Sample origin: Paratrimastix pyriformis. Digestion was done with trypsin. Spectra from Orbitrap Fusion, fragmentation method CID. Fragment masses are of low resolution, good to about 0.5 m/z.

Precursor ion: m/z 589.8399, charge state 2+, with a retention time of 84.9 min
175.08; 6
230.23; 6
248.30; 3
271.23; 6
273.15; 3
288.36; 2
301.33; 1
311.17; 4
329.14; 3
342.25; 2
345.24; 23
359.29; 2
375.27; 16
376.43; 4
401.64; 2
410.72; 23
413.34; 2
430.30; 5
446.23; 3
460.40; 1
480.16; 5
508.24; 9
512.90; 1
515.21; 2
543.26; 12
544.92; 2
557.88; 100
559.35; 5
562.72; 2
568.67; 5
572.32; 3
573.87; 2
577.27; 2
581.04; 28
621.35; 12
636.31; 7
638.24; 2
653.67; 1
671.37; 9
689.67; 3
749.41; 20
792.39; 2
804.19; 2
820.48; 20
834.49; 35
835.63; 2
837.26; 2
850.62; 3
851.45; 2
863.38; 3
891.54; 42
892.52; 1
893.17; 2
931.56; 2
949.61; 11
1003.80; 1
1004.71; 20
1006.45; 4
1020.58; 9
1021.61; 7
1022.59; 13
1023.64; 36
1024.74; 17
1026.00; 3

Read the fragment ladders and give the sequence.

Precursor m/z 589.8399 at 2+ works out to 1177.665 Da neutral mass.

Reading from the C-terminal end, the y series starts at water plus a proton (19.018):
y1 175.08: +156.06 = R
y3 359.29: +184.21 = perhaps A + L/I, or P + S (order unknown)
y4 430.30: +71.01 = A
y6 671.37: +241.07 = perhaps L/I + Q (order unknown)
y7 834.49: +163.12 = Y
MH+ exceeds the last y ion by 344.18, corresponding to D with the terminal +229.16

With a proton (1.007) as the starting point, the b ladder from the N-terminus reads:
b1 345.24: +344.23 = D with the terminal +229.16
b2 508.24: +163.00 = Y
b3 621.35: +113.11 = L/I
b4 749.41: +128.06 = Q
b5 820.48: +71.07 = A
b6 891.54: +71.06 = A
b7 1004.71: +113.17 = L/I
Gap from the last b ion to MH+ - H2O: 155.95 = R

The match is [+229.1629]-DYLQAAIR (calculated mass 1177.666 Da). Caveat: nothing in these steps tells L from I.

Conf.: confident, 99%
Annotation: 175.08 = y1+; 359.29 = y3+; 430.30 = y4+; 671.37 = y6+; 834.49 = y7+; 345.24 = b1+; 508.24 = b2+; 621.35 = b3+; 749.41 = b4+; 820.48 = b5+; 891.54 = b6+; 1004.71 = b7+; 413.34 = y4-NH3+; 581.04 = precursor-H2O++; 835.63 = y7+ M+1; 892.52 = b6+ M+1